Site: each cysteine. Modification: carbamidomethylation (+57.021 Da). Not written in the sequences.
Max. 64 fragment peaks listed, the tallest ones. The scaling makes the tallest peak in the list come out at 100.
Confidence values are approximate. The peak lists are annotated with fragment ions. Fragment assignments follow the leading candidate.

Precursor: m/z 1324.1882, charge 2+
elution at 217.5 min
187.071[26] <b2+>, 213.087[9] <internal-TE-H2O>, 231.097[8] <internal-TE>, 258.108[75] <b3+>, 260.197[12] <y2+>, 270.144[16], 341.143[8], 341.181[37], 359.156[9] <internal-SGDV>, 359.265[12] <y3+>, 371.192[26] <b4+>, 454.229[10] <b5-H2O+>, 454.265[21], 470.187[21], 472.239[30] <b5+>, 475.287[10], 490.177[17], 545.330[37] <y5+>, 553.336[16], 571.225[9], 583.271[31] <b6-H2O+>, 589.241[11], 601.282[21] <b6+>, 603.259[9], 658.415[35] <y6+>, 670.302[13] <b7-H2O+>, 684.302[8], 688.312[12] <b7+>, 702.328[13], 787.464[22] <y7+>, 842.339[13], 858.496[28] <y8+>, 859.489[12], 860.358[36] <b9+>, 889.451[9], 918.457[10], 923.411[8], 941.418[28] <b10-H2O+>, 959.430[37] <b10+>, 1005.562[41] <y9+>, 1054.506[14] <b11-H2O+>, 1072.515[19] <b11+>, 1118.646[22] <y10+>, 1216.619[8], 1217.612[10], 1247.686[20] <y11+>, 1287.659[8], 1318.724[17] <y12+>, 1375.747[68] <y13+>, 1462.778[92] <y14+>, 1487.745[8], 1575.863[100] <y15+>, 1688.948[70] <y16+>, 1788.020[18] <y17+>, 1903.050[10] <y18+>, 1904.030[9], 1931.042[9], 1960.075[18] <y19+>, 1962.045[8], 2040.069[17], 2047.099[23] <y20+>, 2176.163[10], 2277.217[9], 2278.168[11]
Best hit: DAALTESGDVILSGAEIFAELGEVLK
Confidence in the match: 0.99
Mods: none; Formula: C117H191N27O42; Precursor error: -0.8 ppm; Backbone bonds with an ion: 22 of 25; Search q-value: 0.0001; Source protein: Ketimine reductase mu-crystallin (CRYM, A0A674GBK0); Residues: 255-280

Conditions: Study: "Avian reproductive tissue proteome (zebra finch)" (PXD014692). The sample is from Taeniopygia guttata. The sample: run type: fraction series; extract: RIPA buffer protein extract, SDS-PAGE in-gel tryptic digest. The digesting enzyme was trypsin. The spectra come from Q Exactive, and fragmentation was by HCD.